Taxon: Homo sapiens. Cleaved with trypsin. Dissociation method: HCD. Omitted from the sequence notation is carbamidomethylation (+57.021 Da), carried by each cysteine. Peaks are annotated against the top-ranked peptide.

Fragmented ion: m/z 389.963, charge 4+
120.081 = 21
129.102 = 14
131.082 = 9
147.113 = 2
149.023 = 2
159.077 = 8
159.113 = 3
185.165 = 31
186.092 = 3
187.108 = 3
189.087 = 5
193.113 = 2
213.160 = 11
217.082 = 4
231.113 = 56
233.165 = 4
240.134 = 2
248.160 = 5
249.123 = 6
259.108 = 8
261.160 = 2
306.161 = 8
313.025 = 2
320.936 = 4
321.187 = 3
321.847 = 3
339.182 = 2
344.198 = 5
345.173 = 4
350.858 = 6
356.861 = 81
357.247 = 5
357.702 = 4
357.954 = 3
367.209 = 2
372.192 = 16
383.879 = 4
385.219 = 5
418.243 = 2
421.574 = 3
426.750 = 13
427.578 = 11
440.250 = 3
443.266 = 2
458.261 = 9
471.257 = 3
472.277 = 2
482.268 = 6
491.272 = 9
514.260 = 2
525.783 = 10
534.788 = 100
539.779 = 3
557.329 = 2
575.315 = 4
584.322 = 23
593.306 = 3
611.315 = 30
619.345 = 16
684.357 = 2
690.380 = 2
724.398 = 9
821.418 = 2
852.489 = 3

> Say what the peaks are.
147.113  y1
248.160  y2
385.219  y3
193.113  y3^2
514.260  y4
611.315  y5
306.161  y5^2
724.398  y6
852.489  y7
426.750  y7^2
491.272  y8^2
534.788  y9^2
356.861  y9^3
584.322  y10^2
427.578  y11^3
320.936  y11^4
357.702  y12^4
129.102  y1-18
367.209  y3-18
593.306  y5-18
482.268  y8-18^2
525.783  y9-18^2
575.315  y10-18^2
259.108  b2-18
372.192  b3-18
471.257  b4-18
249.123  a2
159.113  internal VS-28
185.165  internal LV-28
187.108  internal VS
189.087  internal SE-28
213.160  internal LV
217.082  internal SE
233.165  internal FL-28
261.160  internal FL
458.261  internal SEKL
120.081  Imm-F
321.187  y11^4 isotope
357.954  y12^4 isotope

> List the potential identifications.
EFLVSEKLPEHTK
Assignment confidence: very strong, 99%